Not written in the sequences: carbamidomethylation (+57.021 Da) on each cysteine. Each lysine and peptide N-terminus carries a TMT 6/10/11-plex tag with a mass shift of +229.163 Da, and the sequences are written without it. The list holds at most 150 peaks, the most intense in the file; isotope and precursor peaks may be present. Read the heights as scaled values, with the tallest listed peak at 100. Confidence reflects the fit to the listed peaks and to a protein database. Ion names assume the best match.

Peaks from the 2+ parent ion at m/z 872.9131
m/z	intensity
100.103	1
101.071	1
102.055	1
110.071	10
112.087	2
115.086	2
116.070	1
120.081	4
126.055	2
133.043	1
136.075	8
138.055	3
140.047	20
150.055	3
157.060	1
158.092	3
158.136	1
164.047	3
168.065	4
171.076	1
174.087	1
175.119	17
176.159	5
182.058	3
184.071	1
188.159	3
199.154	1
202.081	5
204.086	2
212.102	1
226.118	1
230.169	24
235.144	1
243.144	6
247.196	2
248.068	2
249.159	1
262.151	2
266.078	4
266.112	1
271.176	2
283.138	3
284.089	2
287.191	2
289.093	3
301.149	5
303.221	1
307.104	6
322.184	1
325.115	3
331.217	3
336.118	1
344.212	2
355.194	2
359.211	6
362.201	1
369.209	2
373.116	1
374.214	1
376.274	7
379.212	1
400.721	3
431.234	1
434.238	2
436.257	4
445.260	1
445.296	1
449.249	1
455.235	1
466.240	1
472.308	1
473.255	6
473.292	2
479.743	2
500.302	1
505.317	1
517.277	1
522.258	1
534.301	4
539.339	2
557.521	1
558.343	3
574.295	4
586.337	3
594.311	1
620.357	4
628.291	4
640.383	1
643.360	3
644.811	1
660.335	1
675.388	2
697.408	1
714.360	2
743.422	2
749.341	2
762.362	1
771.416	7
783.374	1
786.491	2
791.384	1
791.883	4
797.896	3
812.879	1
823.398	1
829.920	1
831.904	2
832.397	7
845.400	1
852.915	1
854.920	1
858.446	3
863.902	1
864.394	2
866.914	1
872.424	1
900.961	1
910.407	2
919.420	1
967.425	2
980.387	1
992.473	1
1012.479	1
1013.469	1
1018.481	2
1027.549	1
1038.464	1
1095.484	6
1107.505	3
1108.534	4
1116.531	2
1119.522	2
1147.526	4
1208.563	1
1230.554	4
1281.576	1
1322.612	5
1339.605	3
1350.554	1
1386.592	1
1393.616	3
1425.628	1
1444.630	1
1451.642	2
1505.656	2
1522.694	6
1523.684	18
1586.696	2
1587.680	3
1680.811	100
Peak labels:
m/z 175.119: y(1) +R
m/z 359.211: b(1) +E
m/z 473.255: b(2) +N
m/z 586.337: b(3) +L
m/z 643.360: b(4) +G
m/z 771.416: b(5) +Q
m/z 858.446: b(6) +S
m/z 1018.481: b(7) +C
m/z 1147.526: b(8) +E
m/z 158.092: y(1)-NH3
m/z 271.176: y(2)-NH3
m/z 434.238: y(3)-NH3
m/z 534.301: y(4)-CH4SO
m/z 910.407: y(7)-CH4SO
m/z 1038.464: y(8)-CH4SO
m/z 1095.484: y(9)-CH4SO
m/z 1208.563: y(10)-CH4SO
m/z 1322.612: y(11)-CH4SO
m/z 1230.554: b(9)-CH4SO
m/z 1393.616: b(10)-CH4SO
m/z 331.217: a(1)
m/z 445.260: a(2)
m/z 558.343: a(3)
m/z 743.422: a(5)
m/z 1119.522: a(8)
m/z 863.902: parent-H2O²⁺
m/z 864.394: parent-NH3²⁺
m/z 101.071: imm. Q
m/z 102.055: imm. E
m/z 112.087: imm. R-NH3
m/z 133.043: imm. C(cam)
m/z 136.075: imm. Y
m/z 230.169: cleaved tag
Leading candidate: ENLGQSCEM(+15.99)YIR, 0.99
PTMs: oxidation on M9
Chemical formula: C69[13C]4H118N19[15N]O25S2
Calculated monoisotopic mass: 1743.8123 Da
Precursor error: -0.4 ppm
Cleavages seen: 9 of 11
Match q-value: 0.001
Observed mass: 1743.812 Da
Order taken from the database: M9-I11

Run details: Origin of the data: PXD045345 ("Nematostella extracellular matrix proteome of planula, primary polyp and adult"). In terms of species, the sample is from Nematostella vectensis. The digesting enzyme was trypsin. MS/MS acquired on Q Exactive.